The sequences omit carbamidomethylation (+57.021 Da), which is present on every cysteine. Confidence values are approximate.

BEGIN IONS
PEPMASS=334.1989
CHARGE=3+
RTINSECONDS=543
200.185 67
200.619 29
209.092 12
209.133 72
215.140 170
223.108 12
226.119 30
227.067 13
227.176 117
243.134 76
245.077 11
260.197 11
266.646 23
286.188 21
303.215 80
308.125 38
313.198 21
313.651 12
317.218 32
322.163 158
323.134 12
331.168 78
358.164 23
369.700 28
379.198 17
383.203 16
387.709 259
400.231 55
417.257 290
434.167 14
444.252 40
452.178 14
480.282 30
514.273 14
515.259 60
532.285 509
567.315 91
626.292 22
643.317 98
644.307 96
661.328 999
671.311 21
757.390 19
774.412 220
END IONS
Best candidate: LLLEDNKR, 99%
PTMs: none
Monoisotopic mass: 999.5713 Da
Precursor error: +3.6 ppm
Cleavages seen: 6 of 7
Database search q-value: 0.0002
Organism: Galleria mellonella
Observed mass: 999.575 Da
Residues the ladder does not order: K7-R8
Fragment matches:
y5 661.328
y4 532.285
y3 417.257
y6(2+) 387.709
y6 774.412
int(LE-28) 215.140
y5-18(2+) 322.163
b2 227.176
y5-18 643.317
y5-17 644.307
y2 303.215
y5(2+) 331.168
int(LE) 243.134
y3(2+) 209.133
y4-17 515.259
y3-17 400.231
y7(2+) 444.252
y3-17(2+) 200.619
int(LED) 358.164
y4(2+) 266.646
y2-17 286.188
y6-17 757.390
y6-17(2+) 379.198
y4-18 514.273
int(ED-18) 227.067
int(ED) 245.077

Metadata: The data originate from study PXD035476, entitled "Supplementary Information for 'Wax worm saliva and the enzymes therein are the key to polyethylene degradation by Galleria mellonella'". The sample under study is from Galleria mellonella. The sample: material: saliva; time: larva; medium: beeswax. Protein cleavage by trypsin. The instrument was Q Exactive HF.